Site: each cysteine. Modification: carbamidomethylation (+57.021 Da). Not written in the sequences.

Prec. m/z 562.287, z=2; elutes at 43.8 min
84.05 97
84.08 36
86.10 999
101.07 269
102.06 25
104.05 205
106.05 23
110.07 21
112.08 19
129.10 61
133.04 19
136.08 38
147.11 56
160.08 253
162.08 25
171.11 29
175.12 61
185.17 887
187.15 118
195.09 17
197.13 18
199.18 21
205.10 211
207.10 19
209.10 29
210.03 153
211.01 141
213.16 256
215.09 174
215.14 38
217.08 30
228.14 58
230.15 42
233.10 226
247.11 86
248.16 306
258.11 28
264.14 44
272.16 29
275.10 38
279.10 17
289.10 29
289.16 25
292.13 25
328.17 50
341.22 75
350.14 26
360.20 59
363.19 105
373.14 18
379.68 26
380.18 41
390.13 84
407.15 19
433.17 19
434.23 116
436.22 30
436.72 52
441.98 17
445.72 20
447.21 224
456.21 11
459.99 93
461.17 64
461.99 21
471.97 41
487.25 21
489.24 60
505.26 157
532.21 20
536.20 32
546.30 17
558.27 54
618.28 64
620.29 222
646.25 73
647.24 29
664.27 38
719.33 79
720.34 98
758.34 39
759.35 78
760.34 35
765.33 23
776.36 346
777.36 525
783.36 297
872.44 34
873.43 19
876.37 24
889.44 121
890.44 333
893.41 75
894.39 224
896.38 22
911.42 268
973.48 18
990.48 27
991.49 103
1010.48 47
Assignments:
147.11: y1
248.16: y2
363.19: y3
434.23: y4
505.26: y5
620.29: y6
783.36: y7
911.42: y8
456.21: y8++
1010.48: y9
213.16: b2
341.22: b3
129.10: y1-H2O
230.15: y2-H2O
893.41: y8-H2O
894.39: y8-NH3
447.21: y8-H2O++
185.17: a2
217.08: int. DT
228.14: int. VQ
258.11: int. DAA
264.14: int. QY-CO
279.10: int. YD
292.13: int. QY
350.14: int. YDA
373.14: int. DAAD
84.05: imm. Q-NH3
84.08: imm. K-NH3
86.10: imm. L/I
101.07: imm. Q
136.08: imm. Y
Call: LVQYDAADTK (0.99)
Formula: C49H78N12O18
Calculated mass: 1122.5557 Da
Cleavages seen: 9 of 9
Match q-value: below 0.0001
Measured neutral mass: 1122.559 Da
Order taken from the database: none
Likely also present: MTIGTEEANR (2+), giving y1 175.12, b2 233.10, y2 289.16, y3 360.20, y4 489.24, y5 618.28, y6 719.33, y7 776.36, y8 889.44

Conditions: Protein cleavage by trypsin. Mass spectrometer used: Q Exactive.